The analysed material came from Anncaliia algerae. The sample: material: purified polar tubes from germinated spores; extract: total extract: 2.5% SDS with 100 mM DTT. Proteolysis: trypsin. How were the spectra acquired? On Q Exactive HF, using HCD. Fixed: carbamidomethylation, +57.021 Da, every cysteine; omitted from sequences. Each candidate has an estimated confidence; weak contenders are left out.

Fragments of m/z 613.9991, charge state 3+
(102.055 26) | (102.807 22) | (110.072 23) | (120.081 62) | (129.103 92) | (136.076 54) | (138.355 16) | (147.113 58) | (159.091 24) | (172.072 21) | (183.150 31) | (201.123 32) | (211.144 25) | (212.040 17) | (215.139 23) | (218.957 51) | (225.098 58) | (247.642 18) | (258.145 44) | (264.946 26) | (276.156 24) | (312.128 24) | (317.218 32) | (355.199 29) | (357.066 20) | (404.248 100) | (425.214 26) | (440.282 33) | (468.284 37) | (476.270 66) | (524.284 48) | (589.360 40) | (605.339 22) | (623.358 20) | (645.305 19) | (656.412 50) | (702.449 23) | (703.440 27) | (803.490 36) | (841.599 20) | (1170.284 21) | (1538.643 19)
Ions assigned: {"147.113": "y1", "276.156": "y2", "476.270": "y4", "589.360": "y5", "702.449": "y6", "803.490": "y7", "225.098": "b2", "312.128": "b3", "425.214": "b4", "524.284": "b5", "623.358": "b6", "129.103": "y1-H2O", "258.145": "y2-H2O", "605.339": "b6-H2O", "102.055": "E immonium", "110.072": "H immonium"}
Candidate peptides:
* SHSIVVNGNETLISLEK - 0.99
Calculated monoisotopic mass: 1838.9738 Da; Error: +0.9 ppm; Share of listed intensity explained: 43%; Stretches of unproven order: S1-H2, N7-E10, S14-L15